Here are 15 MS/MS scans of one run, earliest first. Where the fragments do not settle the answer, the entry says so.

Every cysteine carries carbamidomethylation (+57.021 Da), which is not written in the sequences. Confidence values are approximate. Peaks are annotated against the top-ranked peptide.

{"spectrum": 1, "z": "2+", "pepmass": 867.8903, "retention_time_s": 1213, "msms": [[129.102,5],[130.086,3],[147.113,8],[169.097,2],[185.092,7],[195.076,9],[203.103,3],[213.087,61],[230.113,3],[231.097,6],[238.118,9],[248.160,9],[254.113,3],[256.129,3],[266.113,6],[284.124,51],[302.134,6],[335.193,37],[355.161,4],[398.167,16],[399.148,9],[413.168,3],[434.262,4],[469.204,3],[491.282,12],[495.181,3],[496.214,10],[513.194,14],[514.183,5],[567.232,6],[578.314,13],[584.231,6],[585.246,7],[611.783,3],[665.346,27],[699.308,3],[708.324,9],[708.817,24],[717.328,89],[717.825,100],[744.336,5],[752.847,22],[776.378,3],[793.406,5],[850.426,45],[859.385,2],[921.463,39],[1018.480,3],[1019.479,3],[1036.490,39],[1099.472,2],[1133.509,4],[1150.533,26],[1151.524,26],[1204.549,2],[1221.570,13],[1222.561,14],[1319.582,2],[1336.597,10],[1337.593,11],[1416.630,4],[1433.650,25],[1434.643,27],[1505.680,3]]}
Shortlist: unknown
Measured neutral mass: 1733.766 Da

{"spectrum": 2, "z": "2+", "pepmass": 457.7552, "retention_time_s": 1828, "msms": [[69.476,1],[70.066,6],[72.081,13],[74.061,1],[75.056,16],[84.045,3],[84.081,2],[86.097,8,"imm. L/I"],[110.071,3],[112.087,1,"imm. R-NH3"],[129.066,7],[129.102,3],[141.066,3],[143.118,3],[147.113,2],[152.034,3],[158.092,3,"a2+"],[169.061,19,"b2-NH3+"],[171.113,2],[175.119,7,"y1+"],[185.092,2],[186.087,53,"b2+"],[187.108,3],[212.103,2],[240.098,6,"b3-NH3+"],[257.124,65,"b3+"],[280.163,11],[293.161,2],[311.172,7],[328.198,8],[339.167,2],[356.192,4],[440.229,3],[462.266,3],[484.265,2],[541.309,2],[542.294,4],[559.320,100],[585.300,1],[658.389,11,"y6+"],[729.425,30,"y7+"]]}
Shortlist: {"NAALDAALR": "40%"}
Measured neutral mass: 913.496 Da

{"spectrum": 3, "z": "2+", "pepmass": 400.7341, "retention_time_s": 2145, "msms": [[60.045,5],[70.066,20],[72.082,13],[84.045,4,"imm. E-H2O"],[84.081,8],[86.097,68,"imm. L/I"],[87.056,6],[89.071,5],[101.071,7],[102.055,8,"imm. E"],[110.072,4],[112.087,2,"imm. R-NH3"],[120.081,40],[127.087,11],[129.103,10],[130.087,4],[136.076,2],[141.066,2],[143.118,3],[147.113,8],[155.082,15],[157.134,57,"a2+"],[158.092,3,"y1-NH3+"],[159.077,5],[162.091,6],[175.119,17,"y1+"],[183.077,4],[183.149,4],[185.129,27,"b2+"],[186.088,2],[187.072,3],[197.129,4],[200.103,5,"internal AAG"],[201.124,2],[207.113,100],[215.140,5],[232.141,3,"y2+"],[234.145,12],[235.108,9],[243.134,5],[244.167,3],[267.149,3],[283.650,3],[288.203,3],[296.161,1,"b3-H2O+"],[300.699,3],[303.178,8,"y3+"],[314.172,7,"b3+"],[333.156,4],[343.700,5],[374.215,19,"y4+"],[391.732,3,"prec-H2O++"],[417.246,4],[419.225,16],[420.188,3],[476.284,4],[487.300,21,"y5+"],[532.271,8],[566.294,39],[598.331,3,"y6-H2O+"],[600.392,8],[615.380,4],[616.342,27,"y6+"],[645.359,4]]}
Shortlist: {"ALELAAGR": "95%"}
Formula: C34H61N11O11 | Monoisotopic mass: 799.4552 Da | Precursor mass error: -1.9 ppm | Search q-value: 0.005 | Measured neutral mass: 799.454 Da

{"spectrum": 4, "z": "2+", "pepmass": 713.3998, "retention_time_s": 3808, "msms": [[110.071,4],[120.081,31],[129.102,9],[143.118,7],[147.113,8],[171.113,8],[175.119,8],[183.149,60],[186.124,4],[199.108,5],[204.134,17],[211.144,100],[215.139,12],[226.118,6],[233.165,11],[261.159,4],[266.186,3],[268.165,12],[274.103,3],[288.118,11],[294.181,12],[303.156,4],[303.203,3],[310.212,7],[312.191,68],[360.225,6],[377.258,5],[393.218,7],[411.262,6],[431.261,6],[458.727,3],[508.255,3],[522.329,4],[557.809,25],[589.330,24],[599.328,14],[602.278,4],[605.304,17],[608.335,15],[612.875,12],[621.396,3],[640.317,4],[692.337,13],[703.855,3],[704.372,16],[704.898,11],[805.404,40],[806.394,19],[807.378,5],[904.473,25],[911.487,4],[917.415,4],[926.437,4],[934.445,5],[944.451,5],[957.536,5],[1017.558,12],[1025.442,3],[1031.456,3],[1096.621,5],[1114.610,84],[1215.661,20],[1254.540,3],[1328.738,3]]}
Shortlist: unidentified
Measured neutral mass: 1424.785 Da

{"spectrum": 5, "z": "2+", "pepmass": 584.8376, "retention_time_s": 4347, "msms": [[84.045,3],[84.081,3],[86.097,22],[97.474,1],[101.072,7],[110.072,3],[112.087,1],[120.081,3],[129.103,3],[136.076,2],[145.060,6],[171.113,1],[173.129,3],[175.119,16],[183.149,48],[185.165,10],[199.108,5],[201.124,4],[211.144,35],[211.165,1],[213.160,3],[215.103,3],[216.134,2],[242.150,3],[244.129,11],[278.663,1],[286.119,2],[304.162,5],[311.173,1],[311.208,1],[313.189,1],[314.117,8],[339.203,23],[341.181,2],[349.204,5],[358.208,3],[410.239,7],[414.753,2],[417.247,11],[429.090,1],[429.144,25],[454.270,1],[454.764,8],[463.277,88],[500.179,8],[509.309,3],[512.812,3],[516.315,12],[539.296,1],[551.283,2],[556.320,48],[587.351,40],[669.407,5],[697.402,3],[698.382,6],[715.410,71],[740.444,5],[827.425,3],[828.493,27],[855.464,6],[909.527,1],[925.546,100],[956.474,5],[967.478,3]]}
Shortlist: unknown
Measured neutral mass: 1167.661 Da

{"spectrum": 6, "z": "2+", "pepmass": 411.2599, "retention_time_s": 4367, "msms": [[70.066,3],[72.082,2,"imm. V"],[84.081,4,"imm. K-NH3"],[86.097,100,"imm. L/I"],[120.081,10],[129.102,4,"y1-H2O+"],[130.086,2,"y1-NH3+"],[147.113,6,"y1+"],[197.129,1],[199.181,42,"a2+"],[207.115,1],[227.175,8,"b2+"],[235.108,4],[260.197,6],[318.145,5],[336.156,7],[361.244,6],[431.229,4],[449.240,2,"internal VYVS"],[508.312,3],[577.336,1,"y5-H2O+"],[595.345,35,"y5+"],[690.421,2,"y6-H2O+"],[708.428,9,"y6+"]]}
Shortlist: {"LIVYVSK": "60%"}
Measured neutral mass: 820.505 Da

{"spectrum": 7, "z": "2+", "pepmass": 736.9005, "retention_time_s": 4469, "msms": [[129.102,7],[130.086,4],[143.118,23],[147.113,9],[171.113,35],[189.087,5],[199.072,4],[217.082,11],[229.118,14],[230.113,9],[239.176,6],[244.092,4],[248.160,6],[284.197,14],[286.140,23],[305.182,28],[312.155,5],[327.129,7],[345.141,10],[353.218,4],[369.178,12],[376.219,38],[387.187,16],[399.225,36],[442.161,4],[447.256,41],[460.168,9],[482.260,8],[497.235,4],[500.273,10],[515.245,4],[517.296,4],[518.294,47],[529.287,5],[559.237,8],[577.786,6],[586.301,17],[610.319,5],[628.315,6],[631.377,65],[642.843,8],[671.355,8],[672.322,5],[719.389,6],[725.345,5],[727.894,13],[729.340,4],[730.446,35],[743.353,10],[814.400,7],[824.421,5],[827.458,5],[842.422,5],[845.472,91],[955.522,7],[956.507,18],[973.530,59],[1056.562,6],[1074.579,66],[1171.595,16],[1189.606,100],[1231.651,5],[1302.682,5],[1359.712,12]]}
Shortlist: no confident match
Measured neutral mass: 1471.786 Da

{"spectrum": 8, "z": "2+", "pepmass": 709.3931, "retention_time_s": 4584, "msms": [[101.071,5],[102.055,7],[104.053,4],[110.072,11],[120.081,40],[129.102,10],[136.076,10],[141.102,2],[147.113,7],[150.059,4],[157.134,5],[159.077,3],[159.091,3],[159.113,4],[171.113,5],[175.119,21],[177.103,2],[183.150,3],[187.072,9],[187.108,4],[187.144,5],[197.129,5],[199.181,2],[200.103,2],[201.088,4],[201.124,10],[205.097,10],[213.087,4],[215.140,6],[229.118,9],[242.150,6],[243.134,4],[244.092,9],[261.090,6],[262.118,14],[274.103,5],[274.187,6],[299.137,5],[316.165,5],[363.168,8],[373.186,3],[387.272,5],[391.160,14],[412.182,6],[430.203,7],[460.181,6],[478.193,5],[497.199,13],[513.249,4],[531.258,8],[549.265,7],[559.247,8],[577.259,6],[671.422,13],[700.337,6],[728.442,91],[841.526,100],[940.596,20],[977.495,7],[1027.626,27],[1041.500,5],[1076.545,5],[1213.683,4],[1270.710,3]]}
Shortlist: not identified
Measured neutral mass: 1416.772 Da

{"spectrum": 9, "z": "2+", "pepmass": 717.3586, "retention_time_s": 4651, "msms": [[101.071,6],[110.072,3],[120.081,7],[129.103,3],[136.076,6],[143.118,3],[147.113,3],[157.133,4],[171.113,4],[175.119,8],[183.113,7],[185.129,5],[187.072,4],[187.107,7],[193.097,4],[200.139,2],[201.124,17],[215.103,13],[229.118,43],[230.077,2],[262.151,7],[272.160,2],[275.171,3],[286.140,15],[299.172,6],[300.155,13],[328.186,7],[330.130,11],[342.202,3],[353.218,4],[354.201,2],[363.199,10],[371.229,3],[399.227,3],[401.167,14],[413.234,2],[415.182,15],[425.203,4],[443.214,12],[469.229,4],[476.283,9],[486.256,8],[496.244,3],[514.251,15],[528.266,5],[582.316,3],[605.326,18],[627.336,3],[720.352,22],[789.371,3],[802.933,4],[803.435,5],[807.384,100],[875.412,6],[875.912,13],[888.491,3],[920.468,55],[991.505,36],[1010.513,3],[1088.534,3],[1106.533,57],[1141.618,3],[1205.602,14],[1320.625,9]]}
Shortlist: not identified
Measured neutral mass: 1432.703 Da

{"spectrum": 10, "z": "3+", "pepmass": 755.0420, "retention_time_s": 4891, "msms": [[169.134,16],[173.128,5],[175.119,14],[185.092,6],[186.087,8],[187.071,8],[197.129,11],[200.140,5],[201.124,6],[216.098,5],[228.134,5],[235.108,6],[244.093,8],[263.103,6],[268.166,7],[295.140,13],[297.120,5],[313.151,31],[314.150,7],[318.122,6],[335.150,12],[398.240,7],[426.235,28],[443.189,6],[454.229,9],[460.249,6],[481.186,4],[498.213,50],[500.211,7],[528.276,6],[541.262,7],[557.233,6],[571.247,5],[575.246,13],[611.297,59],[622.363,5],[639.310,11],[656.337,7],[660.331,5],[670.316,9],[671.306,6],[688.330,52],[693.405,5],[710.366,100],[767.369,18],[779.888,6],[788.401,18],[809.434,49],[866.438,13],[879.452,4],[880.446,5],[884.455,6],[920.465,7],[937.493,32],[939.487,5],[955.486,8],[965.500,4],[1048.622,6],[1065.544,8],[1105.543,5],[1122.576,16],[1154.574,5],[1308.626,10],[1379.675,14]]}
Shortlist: unassigned
Measured neutral mass: 2262.104 Da

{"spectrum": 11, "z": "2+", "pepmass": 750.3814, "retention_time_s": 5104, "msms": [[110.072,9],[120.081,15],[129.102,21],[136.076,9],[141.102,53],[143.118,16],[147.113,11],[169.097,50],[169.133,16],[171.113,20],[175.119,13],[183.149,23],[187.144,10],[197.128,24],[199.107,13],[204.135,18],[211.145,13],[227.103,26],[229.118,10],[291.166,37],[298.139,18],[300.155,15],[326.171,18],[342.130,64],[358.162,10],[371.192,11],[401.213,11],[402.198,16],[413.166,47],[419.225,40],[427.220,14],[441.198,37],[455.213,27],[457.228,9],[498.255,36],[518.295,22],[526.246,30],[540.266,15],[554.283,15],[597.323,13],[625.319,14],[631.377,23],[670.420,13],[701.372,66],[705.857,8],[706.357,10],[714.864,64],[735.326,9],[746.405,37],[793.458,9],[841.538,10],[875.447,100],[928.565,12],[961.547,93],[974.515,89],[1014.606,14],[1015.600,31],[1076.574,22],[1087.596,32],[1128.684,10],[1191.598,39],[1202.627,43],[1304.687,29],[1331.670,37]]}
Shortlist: none found
Measured neutral mass: 1498.748 Da

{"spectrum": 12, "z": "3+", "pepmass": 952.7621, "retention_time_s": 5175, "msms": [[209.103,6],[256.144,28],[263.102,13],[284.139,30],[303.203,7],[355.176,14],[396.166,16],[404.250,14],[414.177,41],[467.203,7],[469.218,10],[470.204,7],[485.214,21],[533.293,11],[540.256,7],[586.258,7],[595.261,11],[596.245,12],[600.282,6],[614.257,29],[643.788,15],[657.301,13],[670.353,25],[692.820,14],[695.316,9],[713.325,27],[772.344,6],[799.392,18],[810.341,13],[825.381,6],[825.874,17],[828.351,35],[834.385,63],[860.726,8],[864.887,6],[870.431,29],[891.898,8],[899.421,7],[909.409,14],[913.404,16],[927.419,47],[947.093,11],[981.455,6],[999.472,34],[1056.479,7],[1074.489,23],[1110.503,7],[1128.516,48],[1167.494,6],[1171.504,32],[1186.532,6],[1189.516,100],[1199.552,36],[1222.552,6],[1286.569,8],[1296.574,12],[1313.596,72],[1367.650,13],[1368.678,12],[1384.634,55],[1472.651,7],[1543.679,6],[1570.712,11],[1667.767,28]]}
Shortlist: no confident match
Measured neutral mass: 2855.264 Da

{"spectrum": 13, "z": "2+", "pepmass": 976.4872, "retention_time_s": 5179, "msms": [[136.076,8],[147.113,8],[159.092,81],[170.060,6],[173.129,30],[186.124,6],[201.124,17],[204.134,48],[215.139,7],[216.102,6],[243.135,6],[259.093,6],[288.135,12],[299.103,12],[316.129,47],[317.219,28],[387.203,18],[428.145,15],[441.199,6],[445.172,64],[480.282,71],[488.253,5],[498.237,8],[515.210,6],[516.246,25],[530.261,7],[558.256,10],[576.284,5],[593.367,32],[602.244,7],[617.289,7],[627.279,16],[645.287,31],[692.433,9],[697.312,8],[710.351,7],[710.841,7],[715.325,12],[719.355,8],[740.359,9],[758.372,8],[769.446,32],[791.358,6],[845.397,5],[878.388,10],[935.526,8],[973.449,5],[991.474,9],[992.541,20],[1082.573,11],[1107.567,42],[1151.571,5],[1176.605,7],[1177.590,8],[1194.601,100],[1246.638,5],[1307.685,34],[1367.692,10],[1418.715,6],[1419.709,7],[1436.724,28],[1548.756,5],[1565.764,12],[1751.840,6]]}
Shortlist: unidentified
Measured neutral mass: 1950.960 Da

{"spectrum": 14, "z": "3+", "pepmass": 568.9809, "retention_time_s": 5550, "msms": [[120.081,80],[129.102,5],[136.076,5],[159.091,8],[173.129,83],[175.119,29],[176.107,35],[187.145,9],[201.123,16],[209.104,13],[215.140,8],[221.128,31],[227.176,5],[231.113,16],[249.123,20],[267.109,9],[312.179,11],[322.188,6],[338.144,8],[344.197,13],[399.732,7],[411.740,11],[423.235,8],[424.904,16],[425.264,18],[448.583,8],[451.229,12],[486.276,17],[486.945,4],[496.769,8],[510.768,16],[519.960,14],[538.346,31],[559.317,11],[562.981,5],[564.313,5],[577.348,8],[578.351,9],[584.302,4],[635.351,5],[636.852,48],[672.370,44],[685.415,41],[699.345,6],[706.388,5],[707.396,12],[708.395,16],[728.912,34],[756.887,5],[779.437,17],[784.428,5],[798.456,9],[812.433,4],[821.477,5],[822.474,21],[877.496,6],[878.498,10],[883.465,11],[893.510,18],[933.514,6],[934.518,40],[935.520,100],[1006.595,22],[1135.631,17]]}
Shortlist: no confident match
Measured neutral mass: 1703.921 Da

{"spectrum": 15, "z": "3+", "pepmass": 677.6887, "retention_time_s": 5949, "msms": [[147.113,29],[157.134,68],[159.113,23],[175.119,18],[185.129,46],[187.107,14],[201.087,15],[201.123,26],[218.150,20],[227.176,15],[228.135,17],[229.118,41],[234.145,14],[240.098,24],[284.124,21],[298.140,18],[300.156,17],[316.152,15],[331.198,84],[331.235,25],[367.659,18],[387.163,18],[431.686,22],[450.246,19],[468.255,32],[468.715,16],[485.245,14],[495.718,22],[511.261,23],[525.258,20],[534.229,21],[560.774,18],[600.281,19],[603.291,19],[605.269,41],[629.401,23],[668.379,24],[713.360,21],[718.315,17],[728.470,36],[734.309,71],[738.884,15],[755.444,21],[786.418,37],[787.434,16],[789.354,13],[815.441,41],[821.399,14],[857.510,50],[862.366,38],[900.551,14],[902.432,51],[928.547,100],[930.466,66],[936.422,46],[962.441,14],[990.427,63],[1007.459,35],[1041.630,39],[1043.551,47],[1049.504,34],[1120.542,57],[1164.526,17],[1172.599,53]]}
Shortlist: none found
Measured neutral mass: 2030.044 Da

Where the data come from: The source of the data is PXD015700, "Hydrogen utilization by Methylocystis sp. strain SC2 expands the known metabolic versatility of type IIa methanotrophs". The specimen is from Methylocystis hydrogenophila. Conditions of this sample: strain: SC2; material: cells. Proteins were subjected to digestion with trypsin. The mass spectrometer used for acquisition was Q Exactive.